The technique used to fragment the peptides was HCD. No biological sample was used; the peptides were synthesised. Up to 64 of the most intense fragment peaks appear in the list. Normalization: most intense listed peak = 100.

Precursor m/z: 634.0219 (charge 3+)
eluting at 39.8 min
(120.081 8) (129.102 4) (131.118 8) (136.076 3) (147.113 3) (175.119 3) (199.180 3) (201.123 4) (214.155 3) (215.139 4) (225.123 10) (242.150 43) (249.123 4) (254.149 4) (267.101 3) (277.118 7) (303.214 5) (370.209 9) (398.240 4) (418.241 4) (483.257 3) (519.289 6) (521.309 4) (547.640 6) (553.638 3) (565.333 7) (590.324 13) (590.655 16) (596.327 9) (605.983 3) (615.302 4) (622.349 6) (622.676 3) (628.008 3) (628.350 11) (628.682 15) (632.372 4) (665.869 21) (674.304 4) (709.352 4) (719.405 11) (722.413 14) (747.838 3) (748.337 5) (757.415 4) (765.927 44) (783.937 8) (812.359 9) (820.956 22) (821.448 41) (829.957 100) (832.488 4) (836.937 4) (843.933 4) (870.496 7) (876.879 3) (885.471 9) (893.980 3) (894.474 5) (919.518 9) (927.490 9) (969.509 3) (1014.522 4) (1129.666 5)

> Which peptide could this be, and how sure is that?
IQQSLSNPLSISLTDRK
Match confidence: high, 99%

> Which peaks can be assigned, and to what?
129.102 y1-H2O, 147.113 y1, 201.123 internal SL, 214.155 a2, 215.139 internal LT, 225.123 b2-NH3, 242.150 b2, 303.214 y2, 370.209 b3, 418.241 y3, 519.289 y4, 553.638 y15+++, 565.333 y10++, 596.327 y16+++, 622.349 y11++, 628.350 prec-NH3+++, 628.682 prec-NH3+++ iso1, 632.372 y5, 665.869 y12++, 719.405 y6, 722.413 y13++, 757.415 y14-NH3++, 765.927 y14++, 820.956 y15-H2O++, 821.448 y15-NH3++, 829.957 y15++, 832.488 y7, 885.471 y16-NH3++, 893.980 y16++, 894.474 y16++ iso1, 919.518 y8, 1129.666 y10